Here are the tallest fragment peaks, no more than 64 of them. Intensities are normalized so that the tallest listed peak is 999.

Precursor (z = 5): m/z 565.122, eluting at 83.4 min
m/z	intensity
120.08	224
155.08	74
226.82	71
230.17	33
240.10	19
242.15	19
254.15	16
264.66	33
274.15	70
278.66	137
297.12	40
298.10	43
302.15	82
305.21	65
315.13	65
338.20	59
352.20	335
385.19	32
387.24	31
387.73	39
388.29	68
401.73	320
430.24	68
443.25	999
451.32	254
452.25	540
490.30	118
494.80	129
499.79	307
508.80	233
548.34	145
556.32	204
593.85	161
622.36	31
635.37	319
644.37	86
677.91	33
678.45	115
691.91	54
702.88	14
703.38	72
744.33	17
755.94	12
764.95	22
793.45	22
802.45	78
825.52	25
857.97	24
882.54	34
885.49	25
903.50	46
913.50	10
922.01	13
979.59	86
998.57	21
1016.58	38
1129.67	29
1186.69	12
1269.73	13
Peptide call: (tmtpro)-NHFVTILGTIQGEQPGFINK(tmtpro)
Conf.: very high, 99%
Mods: a TMTpro tag on the N-terminus and a TMTpro tag on K20
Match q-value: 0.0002
Residues the ladder does not order: N1-H2, I10-Q11, I18-N19
Peak assignments:
| m/z | ion |
|---|---|
| 451.32 | y1 |
| 678.45 | y3 |
| 825.52 | y4 |
| 882.54 | y5 |
| 979.59 | y6 |
| 490.30 | y6(2+) |
| 556.32 | b2 |
| 278.66 | b2(2+) |
| 703.38 | b3 |
| 352.20 | b3(2+) |
| 802.45 | b4 |
| 401.73 | b4(2+) |
| 903.50 | b5 |
| 452.25 | b5(2+) |
| 1016.58 | b6 |
| 508.80 | b6(2+) |
| 1129.67 | b7 |
| 1186.69 | b8 |
| 593.85 | b8(2+) |
| 644.37 | b9(2+) |
| 764.95 | b11(2+) |
| 793.45 | b12(2+) |
| 857.97 | b13(2+) |
| 922.01 | b14(2+) |
| 548.34 | y2-NH3 |
| 885.49 | b5-H2O |
| 443.25 | b5-H2O(2+) |
| 998.57 | b6-H2O |
| 499.79 | b6-H2O(2+) |
| 1269.73 | b9-H2O |
| 635.37 | b9-H2O(2+) |
| 691.91 | b10-H2O(2+) |
| 755.94 | b11-H2O(2+) |
| 913.50 | b14-NH3(2+) |
| 155.08 | internal-PG |
| 242.15 | internal-IQ |
| 297.12 | internal-QGE-H2O |
| 302.15 | internal-PGF |
| 315.13 | internal-QGE |
| 120.08 | immonium F |
| 305.21 | whole tag |

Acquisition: Digestion of the proteins employed trypsin. Acquired on Orbitrap Fusion Lumos.